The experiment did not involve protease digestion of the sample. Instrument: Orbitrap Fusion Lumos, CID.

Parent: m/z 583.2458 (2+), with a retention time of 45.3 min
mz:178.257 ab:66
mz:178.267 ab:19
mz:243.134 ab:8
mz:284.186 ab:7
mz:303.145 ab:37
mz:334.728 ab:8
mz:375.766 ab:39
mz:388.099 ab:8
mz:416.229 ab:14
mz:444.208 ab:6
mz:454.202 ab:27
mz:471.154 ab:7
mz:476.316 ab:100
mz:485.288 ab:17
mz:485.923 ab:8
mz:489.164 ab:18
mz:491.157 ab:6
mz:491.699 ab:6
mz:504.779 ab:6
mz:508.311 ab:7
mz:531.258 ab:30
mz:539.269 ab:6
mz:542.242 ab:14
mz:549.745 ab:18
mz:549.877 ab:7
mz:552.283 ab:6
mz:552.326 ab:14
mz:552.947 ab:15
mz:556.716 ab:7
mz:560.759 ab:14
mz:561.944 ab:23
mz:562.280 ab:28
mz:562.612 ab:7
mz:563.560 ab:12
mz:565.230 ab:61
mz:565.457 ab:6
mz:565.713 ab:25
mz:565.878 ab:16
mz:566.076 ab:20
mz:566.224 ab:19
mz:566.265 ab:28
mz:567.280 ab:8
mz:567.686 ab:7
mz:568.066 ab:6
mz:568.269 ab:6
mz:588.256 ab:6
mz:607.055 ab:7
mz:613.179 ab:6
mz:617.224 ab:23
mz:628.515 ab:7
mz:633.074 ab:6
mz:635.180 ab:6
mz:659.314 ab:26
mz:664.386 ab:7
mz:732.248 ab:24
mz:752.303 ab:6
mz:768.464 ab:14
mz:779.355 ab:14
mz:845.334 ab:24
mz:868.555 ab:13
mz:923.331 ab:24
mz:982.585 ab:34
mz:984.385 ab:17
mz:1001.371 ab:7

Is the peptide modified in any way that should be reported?
Yes, as follows: oxidation on M4.

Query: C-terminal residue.
The residue is phenylalanine (F).

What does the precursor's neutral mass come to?
It is 1164.477 Da, since (m/z − 1.00728) × 2 gives that value.

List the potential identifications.
EETM[+15.9949]QDIHF
Estimated confidence: very high

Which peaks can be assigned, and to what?
y2	303.15
y3	416.23
y7^2+	454.20
b4-H2O	489.16
b8-H2O^2+	491.70
y4	531.26
b5-H2O	617.22
y5	659.31
b6-H2O	732.25
b7-H2O	845.33

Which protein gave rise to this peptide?
Antiviral innate immune response effector IFIT1 (IFIT1, P09914), residues 374 to 382.

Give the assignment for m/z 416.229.
Peak at m/z 416.229, assigned y3: the last 3 residues (IHF), charge 1+.

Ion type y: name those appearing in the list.
y2, y3, y4, y5 and y7.